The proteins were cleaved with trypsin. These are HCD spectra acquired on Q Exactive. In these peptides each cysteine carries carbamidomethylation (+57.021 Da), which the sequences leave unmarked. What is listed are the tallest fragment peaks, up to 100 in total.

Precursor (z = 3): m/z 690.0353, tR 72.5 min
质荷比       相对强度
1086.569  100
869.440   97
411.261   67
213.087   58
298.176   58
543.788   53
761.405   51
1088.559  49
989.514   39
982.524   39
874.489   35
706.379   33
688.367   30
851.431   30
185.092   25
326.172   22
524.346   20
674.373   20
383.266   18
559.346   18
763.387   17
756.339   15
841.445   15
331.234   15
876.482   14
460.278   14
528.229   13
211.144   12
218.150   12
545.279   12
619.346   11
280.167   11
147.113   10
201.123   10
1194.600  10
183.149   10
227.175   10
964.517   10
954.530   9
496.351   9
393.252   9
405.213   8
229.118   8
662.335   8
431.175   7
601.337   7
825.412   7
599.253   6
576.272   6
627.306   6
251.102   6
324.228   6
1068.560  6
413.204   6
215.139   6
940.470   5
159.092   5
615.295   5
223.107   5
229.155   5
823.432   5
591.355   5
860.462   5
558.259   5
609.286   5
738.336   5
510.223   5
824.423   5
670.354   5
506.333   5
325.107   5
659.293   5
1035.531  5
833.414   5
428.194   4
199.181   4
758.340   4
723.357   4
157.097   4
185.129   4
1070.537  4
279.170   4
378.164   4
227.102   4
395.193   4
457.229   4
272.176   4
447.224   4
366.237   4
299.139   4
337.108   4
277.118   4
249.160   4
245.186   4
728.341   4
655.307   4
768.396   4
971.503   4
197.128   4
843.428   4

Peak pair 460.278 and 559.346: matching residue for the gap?
A gap of 99.068 fits valine (V), residue mass 99.068.

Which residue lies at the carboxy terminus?
Residue: lysine (K).

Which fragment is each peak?
147.113  y1
183.149  int(LP-CO)
185.092  int(PD-CO)
185.129  int(LA)
197.128  int(TL-H2O)
201.123  y2-NH3
211.144  int(LP)
213.087  int(PD)
215.139  int(TL)
218.150  y2
223.107  int(SY-CO)
229.118  int(DL)
251.102  int(SY)
277.118  int(FE)
326.172  int(LPD)
331.234  y3
378.164  int(FET)
405.213  b3
413.204  int(PDLS)
431.175  int(DLSD)
457.229  int(DVEL)
460.278  y4
528.229  int(PDLSD)
543.788  y10^2
559.346  y5
591.355  a5
601.337  b5-H2O
619.346  b5
674.373  y6
688.367  b6-H2O
706.379  b6
761.405  y7
823.432  y15-H2O^2
841.445  a7
851.431  b7-H2O
869.440  b7
874.489  y8
954.530  a8
964.517  b8-H2O
971.503  y9-H2O
982.524  b8
989.514  y9
1068.560  y10-H2O
1086.569  y10
1194.600  b10

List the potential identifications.
KFETLSYLPDLSDVELAK
Reliability: near certain

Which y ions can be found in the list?
y1, y2, y3, y4, y5, y6, y7, y8, y9 and y10.

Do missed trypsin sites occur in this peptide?
Count: 1. Location: after K1.

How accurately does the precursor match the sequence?
The theoretical value, m/z 690.0331, yields a relative error of +3.1 ppm.